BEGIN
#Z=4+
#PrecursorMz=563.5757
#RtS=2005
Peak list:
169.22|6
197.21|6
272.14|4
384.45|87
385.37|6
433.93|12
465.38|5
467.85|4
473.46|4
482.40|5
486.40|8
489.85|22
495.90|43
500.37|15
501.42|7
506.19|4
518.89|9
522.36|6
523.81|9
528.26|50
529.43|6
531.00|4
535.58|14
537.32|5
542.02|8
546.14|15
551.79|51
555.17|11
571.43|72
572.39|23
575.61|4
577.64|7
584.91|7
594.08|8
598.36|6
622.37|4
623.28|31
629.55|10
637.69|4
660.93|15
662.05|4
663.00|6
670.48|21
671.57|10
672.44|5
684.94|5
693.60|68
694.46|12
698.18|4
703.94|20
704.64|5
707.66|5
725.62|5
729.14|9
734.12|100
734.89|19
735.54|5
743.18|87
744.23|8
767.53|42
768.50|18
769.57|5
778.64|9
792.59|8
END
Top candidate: AAEIHNRHQEAKVPVAIRVL
ID confidence: very strong, 99%
Next best: none
Mods: none | Formula: C99H167N33O27 | Theoretical neutral mass: 2250.2709 Da | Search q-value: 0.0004 | From protein: Cadherin-11 (CDH11, P55287) | Position in protein: 460-479 | Protein's organism: Homo sapiens | Precursor neutral mass: 2250.274 Da
Marked peaks: 500.37: y4; 571.43: y5; 670.48: y6; 767.53: y7; 384.45: y7++; 433.93: y8++; 623.28: y16+++; 660.93: y17+++; 703.94: y18+++; 272.14: b3; 522.36: b5; 792.59: b7; 629.55: b11++; 693.60: b12++; 743.18: b13++; 495.90: b13+++; 528.26: b14+++; 482.40: y4-H2O; 734.12: b13-H2O++; 501.42: y4 iso1; 572.39: y5 iso1; 671.57: y6 iso1; 768.50: y7 iso1

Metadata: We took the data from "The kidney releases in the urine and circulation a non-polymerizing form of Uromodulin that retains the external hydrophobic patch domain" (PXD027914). The origin of the sample is Homo sapiens. The digest was prepared with chymotrypsin. Fragmentation was carried out by CID. Low-resolution MS/MS; allow 0.5 m/z on fragment masses.